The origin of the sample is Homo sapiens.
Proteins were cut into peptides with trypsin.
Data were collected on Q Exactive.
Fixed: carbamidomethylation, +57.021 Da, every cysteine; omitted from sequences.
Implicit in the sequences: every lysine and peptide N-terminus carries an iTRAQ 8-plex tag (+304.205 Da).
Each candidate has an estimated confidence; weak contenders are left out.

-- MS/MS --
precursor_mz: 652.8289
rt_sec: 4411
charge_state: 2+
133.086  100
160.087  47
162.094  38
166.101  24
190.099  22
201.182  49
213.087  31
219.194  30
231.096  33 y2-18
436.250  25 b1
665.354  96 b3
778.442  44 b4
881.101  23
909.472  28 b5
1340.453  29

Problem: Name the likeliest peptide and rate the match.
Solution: MTQIMFET
Est. probability: 98%
Other contenders: none found

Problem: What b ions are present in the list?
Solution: b1, b3, b4 and b5.

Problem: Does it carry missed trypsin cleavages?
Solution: Missed cleavages: none.

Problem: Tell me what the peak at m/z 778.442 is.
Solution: The signal at m/z 778.442 corresponds to b4, namely the first 4 residues (MTQI), charge 1+.